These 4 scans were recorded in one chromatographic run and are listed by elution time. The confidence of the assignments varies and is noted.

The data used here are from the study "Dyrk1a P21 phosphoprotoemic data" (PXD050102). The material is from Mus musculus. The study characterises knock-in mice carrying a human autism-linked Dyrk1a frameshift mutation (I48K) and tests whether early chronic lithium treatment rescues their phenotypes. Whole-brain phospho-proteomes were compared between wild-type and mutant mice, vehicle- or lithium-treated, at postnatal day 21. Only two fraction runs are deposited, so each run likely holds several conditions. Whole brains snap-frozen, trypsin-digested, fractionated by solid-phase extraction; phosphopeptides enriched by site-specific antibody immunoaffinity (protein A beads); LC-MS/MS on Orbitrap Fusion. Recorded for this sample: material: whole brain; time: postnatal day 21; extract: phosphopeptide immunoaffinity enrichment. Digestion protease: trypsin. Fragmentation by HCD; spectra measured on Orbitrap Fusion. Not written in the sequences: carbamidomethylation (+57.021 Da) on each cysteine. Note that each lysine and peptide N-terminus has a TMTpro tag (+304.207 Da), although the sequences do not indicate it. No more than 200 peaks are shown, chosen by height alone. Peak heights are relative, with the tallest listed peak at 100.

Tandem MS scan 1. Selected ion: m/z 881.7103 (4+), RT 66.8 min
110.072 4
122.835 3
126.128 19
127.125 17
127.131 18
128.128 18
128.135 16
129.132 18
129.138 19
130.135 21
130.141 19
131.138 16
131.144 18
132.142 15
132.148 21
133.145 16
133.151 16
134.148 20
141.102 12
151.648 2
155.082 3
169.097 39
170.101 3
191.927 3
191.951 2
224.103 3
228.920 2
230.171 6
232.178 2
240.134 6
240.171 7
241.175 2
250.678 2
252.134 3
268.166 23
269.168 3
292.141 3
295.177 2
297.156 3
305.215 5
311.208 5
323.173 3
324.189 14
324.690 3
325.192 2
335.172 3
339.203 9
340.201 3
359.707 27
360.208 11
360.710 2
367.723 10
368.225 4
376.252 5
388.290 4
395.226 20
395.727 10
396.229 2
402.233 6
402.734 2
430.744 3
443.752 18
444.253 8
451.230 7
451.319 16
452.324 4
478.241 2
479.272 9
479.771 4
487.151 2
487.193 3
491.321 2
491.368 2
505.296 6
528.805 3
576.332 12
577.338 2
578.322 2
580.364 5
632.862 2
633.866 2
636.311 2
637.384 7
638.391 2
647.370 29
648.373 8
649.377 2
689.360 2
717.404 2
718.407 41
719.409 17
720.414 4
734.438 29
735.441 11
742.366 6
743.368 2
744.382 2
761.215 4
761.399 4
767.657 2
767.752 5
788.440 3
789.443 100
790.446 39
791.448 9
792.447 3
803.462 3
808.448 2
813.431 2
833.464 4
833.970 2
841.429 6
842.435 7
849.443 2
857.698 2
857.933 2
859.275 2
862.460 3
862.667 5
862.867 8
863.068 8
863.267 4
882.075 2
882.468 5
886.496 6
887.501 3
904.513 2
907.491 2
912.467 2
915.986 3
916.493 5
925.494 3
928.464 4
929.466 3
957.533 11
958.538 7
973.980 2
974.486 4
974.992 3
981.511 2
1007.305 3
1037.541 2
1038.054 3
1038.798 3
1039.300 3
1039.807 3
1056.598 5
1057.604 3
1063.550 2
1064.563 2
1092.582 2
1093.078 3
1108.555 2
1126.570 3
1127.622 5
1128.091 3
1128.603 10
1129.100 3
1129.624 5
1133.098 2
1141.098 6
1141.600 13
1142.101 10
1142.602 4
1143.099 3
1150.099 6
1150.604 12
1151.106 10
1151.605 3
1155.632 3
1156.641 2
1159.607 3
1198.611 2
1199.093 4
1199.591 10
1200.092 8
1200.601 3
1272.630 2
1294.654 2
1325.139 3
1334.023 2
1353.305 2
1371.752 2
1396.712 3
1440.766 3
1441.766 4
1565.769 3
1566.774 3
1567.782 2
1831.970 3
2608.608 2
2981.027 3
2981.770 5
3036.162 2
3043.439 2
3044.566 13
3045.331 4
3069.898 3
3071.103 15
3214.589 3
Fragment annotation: 451.319 y1, 580.364 y2, 637.384 y3, 734.438 y4, 367.723 y4^2+, 636.311 y9^2+, 973.980 y16^2+, 1199.093 y21^2+, 912.467 y25^3+, 376.252 b1, 505.296 b2, 576.332 b3, 647.370 b4, 718.407 b5, 789.443 b6, 886.496 b7, 957.533 b8, 1056.598 b9, 717.404 y4-NH3, 803.462 y5-H3PO4, 402.233 y5-H3PO4^2+, 904.513 y6-H3PO4, 1371.752 y11-H3PO4, 1150.099 y21-H3PO4^2+, 1565.769 y30-H2O^2+, 240.134 AAP internal, 252.134 PGP internal, 268.166 PAV internal, 292.141 PGH internal, 297.156 PAQ internal, 323.173 APGP internal, 339.203 APAV internal, 451.230 PGPAQ internal, 478.241 PGHVS internal, 110.072 Imm-H, 305.215 tag ion, 126.128 tag reporter, 127.125 tag reporter, 127.131 tag reporter, 128.128 tag reporter, 128.135 tag reporter, 129.132 tag reporter, 129.138 tag reporter, 130.135 tag reporter, 130.141 tag reporter, 131.138 tag reporter, 131.144 tag reporter, 132.142 tag reporter, 132.148 tag reporter, 133.145 tag reporter, 133.151 tag reporter, 134.148 tag reporter, 269.168 PAV internal iso1, 368.225 y4^2+ iso1, 402.734 y5-H3PO4^2+ iso1, 452.324 y1 iso1, 577.338 b3 iso1, 638.391 y3 iso1, 648.373 b4 iso1, 649.377 b4 iso2, 719.409 b5 iso1, 720.414 b5 iso2, 735.441 y4 iso1, 790.446 b6 iso1, 791.448 b6 iso2, 792.447 b6 iso3, 887.501 b7 iso1, 958.538 b8 iso1, 974.486 y16^2+ iso1, 974.992 y16^2+ iso2, 1057.604 b9 iso1, 1150.604 y21-H3PO4^2+ iso1, 1151.106 y21-H3PO4^2+ iso2, 1151.605 y21-H3PO4^2+ iso3, 1199.591 y21^2+ iso1, 1200.092 y21^2+ iso2, 1200.601 y21^2+ iso3
Proposed peptide: AEAAAAPAVAPGPAQPGHVSPTPATTS[Phospho]PGEK
How sure: 0.95
Runners-up: n/a
Precursor error: +3.3 ppm | Explained intensity: 60% | Source protein: Numb-like protein (Numbl, O08919)

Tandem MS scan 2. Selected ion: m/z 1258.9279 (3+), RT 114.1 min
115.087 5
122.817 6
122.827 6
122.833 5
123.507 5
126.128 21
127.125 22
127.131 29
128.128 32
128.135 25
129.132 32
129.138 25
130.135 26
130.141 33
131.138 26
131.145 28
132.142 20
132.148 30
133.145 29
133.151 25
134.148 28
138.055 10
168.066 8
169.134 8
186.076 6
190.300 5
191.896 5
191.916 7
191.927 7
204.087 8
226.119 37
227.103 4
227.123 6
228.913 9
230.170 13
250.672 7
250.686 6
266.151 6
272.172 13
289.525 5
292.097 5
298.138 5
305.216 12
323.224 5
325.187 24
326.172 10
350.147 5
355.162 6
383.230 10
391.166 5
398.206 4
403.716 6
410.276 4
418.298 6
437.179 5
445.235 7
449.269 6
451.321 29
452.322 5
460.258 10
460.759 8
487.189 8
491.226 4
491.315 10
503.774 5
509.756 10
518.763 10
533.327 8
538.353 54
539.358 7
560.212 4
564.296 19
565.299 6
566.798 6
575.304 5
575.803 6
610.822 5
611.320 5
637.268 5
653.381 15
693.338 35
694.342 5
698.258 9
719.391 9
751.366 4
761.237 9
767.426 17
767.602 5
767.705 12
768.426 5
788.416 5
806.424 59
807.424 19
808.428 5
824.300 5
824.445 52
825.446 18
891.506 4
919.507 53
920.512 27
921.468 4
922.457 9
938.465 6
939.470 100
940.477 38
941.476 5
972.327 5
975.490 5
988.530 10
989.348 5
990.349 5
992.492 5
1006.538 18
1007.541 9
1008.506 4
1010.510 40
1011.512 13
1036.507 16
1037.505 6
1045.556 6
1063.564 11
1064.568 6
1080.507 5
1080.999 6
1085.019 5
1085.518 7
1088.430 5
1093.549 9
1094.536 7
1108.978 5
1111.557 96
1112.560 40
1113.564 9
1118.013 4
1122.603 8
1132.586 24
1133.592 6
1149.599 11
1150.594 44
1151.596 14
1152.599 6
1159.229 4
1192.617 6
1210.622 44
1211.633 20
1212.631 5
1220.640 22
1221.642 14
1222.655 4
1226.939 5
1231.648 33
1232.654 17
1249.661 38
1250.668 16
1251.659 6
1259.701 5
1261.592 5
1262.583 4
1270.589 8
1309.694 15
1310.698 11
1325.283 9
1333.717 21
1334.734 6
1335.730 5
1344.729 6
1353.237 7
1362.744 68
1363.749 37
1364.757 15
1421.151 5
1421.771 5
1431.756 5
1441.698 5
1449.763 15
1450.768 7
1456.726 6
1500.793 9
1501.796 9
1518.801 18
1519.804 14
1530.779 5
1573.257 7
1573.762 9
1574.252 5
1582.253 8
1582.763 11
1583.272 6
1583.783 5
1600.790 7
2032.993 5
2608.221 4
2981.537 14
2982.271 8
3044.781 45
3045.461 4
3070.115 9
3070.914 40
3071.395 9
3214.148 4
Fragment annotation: 451.321 y1, 538.353 y2, 653.381 y3, 767.426 y4, 824.445 y5, 449.269 b2, 564.296 b3, 693.338 b4, 806.424 b5, 919.507 b6, 1006.538 b7, 1063.564 b8, 1150.594 b9, 1249.661 b10, 1362.744 b11, 921.468 y6-NH3, 992.492 y7-NH3, 1093.549 y8-NH3, 1192.617 y9-NH3, 788.416 b5-H2O, 988.530 b7-H2O, 1045.556 b8-H2O, 1132.586 b9-H2O, 1231.648 b10-H2O, 1344.729 b11-H2O, 1431.756 b12-H2O, 1518.801 b13-H3PO4, 1122.603 a9, 292.097 M[Oxidation]SG internal, 391.166 SGM[Oxidation]V internal, 560.212 PNSNM[Oxidation] internal, 305.216 tag ion, 126.128 tag reporter, 127.125 tag reporter, 127.131 tag reporter, 128.128 tag reporter, 128.135 tag reporter, 129.132 tag reporter, 129.138 tag reporter, 130.135 tag reporter, 130.141 tag reporter, 131.138 tag reporter, 131.145 tag reporter, 132.142 tag reporter, 132.148 tag reporter, 133.145 tag reporter, 133.151 tag reporter, 134.148 tag reporter, 452.322 y1 iso1, 539.358 y2 iso1, 565.299 b3 iso1, 694.342 b4 iso1, 768.426 y4 iso1, 807.424 b5 iso1, 808.428 b5 iso2, 825.446 y5 iso1, 920.512 b6 iso1, 1007.541 b7 iso1, 1064.568 b8 iso1, 1133.592 b9-H2O iso1, 1151.596 b9 iso1, 1152.599 b9 iso2, 1232.654 b10-H2O iso1, 1250.668 b10 iso1, 1363.749 b11 iso1, 1364.757 b11 iso2, 1519.804 b13-H3PO4 iso1
Proposed peptide: GSDELLSGSVLSS[Phospho]PNSNM[Oxidation]SGM[Oxidation]VVTANGNDSK
How sure: 0.45
Runners-up: GSDELLSGSVLSSPNSNM[Oxidation]SGM[Oxidation]VVT[Phospho]ANGNDSK, probability 0.20; GSDELLSGSVLSSPNSNM[Oxidation]S[Phospho]GM[Oxidation]VVTANGNDSK, probability 0.15; GSDELLSGSVLSSPNS[Phospho]NM[Oxidation]SGM[Oxidation]VVTANGNDSK, probability 0.15
The fragments leave the site open.
Source protein: Polypyrimidine tract-binding protein 2 (Ptbp2, Q91Z31)

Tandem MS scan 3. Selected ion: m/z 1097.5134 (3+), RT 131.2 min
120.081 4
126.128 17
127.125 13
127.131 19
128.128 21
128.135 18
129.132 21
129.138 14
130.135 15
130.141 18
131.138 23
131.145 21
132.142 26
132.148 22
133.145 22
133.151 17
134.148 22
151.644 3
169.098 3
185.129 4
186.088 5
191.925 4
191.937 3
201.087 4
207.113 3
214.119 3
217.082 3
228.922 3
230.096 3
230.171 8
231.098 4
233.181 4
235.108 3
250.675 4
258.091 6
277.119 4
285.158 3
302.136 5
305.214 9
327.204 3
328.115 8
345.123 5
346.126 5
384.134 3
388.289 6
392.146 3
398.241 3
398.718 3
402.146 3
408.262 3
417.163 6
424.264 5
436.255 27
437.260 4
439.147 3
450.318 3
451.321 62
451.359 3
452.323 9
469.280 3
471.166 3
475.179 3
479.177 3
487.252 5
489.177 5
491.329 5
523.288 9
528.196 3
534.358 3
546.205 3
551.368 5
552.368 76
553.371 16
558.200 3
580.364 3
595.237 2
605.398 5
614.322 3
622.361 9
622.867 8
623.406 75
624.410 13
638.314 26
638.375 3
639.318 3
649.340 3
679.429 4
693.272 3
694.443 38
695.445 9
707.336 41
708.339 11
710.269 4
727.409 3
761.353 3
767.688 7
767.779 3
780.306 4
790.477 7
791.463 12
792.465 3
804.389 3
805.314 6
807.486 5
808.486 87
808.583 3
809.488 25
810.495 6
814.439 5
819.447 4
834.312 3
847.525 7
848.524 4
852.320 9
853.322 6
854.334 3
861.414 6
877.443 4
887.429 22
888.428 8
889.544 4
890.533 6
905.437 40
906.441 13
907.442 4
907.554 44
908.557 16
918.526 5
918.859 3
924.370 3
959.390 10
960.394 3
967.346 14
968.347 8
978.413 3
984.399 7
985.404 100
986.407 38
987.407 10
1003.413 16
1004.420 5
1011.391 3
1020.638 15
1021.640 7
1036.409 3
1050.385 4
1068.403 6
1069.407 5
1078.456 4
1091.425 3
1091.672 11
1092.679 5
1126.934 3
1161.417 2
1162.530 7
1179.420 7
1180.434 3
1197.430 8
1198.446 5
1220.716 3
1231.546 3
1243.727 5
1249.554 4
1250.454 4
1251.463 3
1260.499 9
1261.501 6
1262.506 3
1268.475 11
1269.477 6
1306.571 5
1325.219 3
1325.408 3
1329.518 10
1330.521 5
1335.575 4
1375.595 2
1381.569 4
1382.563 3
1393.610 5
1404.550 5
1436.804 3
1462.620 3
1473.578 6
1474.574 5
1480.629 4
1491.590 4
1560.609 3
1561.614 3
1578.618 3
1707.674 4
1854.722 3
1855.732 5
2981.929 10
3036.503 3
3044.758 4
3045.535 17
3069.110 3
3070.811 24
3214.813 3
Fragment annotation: 451.321 y1, 552.368 y2, 623.406 y3, 694.443 y4, 808.486 y5, 907.554 y6, 1020.638 y7, 1091.672 y8, 1220.716 y9, 1436.804 y11, 436.255 b1, 523.288 b2, 638.314 b3, 805.314 b4, 1003.413 b6, 1260.499 b8, 1404.550 b10, 1491.590 b11, 1578.618 b12, 1854.722 b14, 534.358 y2-H2O, 605.398 y3-H2O, 790.477 y5-H2O, 791.463 y5-NH3, 889.544 y6-H2O, 890.533 y6-NH3, 707.336 b4-H3PO4, 804.389 b5-H3PO4, 905.437 b6-H3PO4, 985.404 b6-H2O, 1162.530 b8-H3PO4, 1249.554 b9-H3PO4, 1329.518 b9-H2O, 1306.571 b10-H3PO4, 1393.610 b11-H3PO4, 1473.578 b11-H2O, 1480.629 b12-H3PO4, 1560.609 b12-H2O, 1707.674 b13-H2O, 408.262 a1, 185.129 AL internal, 186.088 NA internal, 201.087 EA internal, 207.113 SF-CO internal, 214.119 VN internal, 217.082 DT internal, 230.096 PC-CO internal, 231.098 TE internal, 235.108 SF internal, 258.091 PC internal, 277.119 FE internal, 285.158 VNA internal, 302.136 TEA internal, 327.204 LVN internal, 328.115 EDT-H2O internal, 345.123 PCS internal, 346.126 EDT internal, 392.146 FED internal, 398.241 ALVN internal, 402.146 PCSG internal, 417.163 DTEA internal, 479.177 SFED internal, 489.177 PCSGS internal, 120.081 Imm-F, 305.214 tag ion, 126.128 tag reporter, 127.125 tag reporter, 127.131 tag reporter, 128.128 tag reporter, 128.135 tag reporter, 129.132 tag reporter, 129.138 tag reporter, 130.135 tag reporter, 130.141 tag reporter, 131.138 tag reporter, 131.145 tag reporter, 132.142 tag reporter, 132.148 tag reporter, 133.145 tag reporter, 133.151 tag reporter, 134.148 tag reporter, 437.260 b1 iso1, 452.323 y1 iso1, 553.371 y2 iso1, 624.410 y3 iso1, 639.318 b3 iso1, 695.445 y4 iso1, 708.339 b4-H3PO4 iso1, 792.465 y5-NH3 iso1, 809.488 y5 iso1, 810.495 y5 iso2, 906.441 b6-H3PO4 iso1, 907.442 b6-H3PO4 iso2, 908.557 y6 iso1, 986.407 b6-H2O iso1, 987.407 b6-H2O iso2, 1004.420 b6 iso1, 1021.640 y7 iso1, 1092.679 y8 iso1, 1261.501 b8 iso1, 1262.506 b8 iso2, 1330.521 b9-H2O iso1, 1474.574 b11-H2O iso1, 1561.614 b12-H2O iso1, 1855.732 b14 iso1
Proposed peptide: MSDS[Phospho]PTPCSGSSFEDTEALVNAATK
How sure: 0.99
Runners-up: n/a
Precursor error: +5.1 ppm | Explained intensity: 75% | Source protein: Transforming acidic coiled-coil-containing protein 2 (Tacc2, Q9JJG0)

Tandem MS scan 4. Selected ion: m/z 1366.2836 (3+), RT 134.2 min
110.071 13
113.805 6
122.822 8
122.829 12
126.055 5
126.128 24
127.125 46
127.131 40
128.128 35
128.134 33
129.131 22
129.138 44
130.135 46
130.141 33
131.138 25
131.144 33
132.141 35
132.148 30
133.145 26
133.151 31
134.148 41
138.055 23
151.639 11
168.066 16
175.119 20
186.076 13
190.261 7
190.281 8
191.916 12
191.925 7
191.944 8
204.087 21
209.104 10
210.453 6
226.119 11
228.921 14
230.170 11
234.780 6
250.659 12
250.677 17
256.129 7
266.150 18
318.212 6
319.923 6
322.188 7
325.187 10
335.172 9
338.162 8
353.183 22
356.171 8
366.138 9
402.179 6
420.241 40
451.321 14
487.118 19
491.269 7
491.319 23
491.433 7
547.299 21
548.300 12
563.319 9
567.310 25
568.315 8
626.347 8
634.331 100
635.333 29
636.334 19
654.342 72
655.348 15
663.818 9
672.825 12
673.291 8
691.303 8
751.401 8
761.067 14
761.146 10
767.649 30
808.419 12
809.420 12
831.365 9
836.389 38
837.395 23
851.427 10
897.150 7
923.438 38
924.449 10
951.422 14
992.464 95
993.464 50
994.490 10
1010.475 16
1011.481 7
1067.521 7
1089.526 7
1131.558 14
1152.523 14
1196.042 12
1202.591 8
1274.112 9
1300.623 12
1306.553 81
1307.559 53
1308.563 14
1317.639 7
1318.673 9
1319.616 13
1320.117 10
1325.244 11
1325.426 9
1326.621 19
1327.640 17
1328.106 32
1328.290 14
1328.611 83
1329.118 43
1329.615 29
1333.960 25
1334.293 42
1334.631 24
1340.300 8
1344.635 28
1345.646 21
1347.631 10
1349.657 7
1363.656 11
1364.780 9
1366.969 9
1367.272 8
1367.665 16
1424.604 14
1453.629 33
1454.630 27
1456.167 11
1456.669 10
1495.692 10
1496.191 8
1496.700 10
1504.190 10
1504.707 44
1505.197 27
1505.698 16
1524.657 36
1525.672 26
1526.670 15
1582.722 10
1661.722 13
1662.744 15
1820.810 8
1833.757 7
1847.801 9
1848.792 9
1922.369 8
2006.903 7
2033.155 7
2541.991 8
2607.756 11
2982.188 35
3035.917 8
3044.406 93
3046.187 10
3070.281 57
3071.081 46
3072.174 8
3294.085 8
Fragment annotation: 175.119 y1, 322.188 y2, 547.299 y4, 634.331 y5, 836.389 y7, 951.422 y8, 1306.553 y11, 1453.629 y12, 1524.657 y13, 1661.722 y14, 831.365 y14^2+, 1847.801 y15, 1328.106 y24^2+, 1504.190 y28^2+, 420.241 b1, 567.310 b2, 654.342 b3, 751.401 b4, 808.419 b5, 923.438 b6, 1495.692 y28-NH3^2+, 992.464 b7-H3PO4, 1089.526 b8-H3PO4, 1344.635 b11-H3PO4, 1424.604 b11-H2O, 626.347 a3, 209.104 HA internal, 226.119 PQ internal, 256.129 PGT internal, 266.150 PPA internal, 353.183 PPGT internal, 356.171 HAF internal, 563.319 PPASPL internal, 110.071 Imm-H, 126.128 tag reporter, 127.125 tag reporter, 127.131 tag reporter, 128.128 tag reporter, 128.134 tag reporter, 129.131 tag reporter, 129.138 tag reporter, 130.135 tag reporter, 130.141 tag reporter, 131.138 tag reporter, 131.144 tag reporter, 132.141 tag reporter, 132.148 tag reporter, 133.145 tag reporter, 133.151 tag reporter, 134.148 tag reporter, 548.300 y4 iso1, 568.315 b2 iso1, 635.333 y5 iso1, 636.334 y5 iso2, 655.348 b3 iso1, 809.420 b5 iso1, 837.395 y7 iso1, 924.449 b6 iso1, 993.464 b7-H3PO4 iso1, 1307.559 y11 iso1, 1308.563 y11 iso2, 1328.611 y24^2+ iso1, 1329.118 y24^2+ iso2, 1329.615 y24^2+ iso3, 1345.646 b11-H3PO4 iso1, 1454.630 y12 iso1, 1496.191 y28-NH3^2+ iso1, 1496.700 y28-NH3^2+ iso2, 1525.672 y13 iso1, 1526.670 y13 iso2, 1848.792 y15 iso1
Proposed peptide: DFSPGDS[Phospho]PPGTPPASPLSSAWHAFPEEDSDSPQFR
How sure: 0.75
Runners-up: DFSPGDSPPGT[Phospho]PPASPLSSAWHAFPEEDSDSPQFR, probability 0.25
The fragments leave the site open.
Source protein: TBC1 domain family member 4 (Tbc1d4, Q8BYJ6)